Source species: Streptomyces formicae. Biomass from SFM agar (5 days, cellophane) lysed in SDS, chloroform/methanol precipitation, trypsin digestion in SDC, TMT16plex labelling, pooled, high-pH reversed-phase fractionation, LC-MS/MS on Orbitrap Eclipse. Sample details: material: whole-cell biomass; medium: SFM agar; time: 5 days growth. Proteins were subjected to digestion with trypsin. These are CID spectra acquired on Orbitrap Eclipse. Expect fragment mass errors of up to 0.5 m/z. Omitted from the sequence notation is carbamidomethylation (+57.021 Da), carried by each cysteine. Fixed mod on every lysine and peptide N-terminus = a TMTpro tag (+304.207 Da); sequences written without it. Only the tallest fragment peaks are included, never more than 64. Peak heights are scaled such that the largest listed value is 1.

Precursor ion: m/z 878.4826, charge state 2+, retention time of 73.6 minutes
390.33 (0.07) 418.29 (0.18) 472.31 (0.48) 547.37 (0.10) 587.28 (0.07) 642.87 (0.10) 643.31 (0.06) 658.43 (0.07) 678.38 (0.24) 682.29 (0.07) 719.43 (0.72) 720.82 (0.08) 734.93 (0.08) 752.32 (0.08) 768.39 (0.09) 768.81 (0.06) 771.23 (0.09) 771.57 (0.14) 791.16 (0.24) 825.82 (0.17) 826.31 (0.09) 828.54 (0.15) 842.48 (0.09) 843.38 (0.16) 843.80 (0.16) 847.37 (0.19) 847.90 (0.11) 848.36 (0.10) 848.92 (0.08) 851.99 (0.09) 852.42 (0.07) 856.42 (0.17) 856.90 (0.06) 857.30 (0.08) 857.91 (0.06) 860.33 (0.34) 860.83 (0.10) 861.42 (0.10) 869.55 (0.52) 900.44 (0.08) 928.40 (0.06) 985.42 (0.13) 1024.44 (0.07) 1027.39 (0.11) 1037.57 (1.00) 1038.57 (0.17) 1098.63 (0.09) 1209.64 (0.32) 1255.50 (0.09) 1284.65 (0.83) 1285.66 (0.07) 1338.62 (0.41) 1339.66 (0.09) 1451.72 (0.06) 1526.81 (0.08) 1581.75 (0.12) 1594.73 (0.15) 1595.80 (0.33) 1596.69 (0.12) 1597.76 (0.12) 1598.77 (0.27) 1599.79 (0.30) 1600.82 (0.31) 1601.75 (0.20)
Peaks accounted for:
472.31 y4
587.28 y5
658.43 y6
771.57 y7
900.44 y8
1037.57 y9
1209.64 y11
1338.62 y12
418.29 b1
547.37 b2
719.43 b4
856.42 b5
985.42 b6
1098.63 b7
1284.65 b9
642.87 b9++
678.38 b10++
734.93 b11++
1581.75 b12
1451.72 b11-NH3
390.33 a1
828.54 a5
869.55 prec-H2O++
1038.57 y9 iso1
1285.66 b9 iso1
1339.66 y12 iso1
ID: IEGDHELADAILR
Confidence in the match: secure
Modified residues: only the fixed ones
Intensity explained: 56%
Order taken from the database: G3-D4